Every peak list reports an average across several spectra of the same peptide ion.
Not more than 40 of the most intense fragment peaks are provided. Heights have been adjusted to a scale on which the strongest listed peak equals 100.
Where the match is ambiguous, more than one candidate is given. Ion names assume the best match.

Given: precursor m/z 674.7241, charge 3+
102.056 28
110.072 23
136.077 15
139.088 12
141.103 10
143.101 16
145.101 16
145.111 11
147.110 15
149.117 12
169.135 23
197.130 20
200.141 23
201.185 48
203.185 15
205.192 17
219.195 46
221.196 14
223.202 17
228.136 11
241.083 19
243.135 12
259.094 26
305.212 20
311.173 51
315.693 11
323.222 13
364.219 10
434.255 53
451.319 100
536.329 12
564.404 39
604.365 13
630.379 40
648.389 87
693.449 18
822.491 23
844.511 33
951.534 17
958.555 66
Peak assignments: 451.319: y1 | 564.404: y2 | 693.449: y3 | 822.491: y4 | 951.534: y5 | 434.255: b1 | 648.389: b3 | 844.511: b5 | 958.555: b6 | 630.379: b3-H2O | 169.135: PV-CO internal | 197.130: PV internal | 200.141: NI-CO internal | 228.136: NI internal | 241.083: EE-H2O internal | 243.135: IE internal | 259.094: EE internal | 311.173: PVN internal | 102.056: immonium E | 305.212: cleaved tag
Likeliest peptide: [iTRAQ8plex]-EITPVNIEEELK[iTRAQ8plex] (prob. 99%)
Calculated mass: 2021.1506 Da | Share of listed intensity explained: 67% | Bonds covered: 9 of 11 | Species: Escherichia coli | Stretches of unproven order: I2-T3, P4-V5

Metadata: The specimen is from Escherichia coli. MS/MS fragmentation: HCD.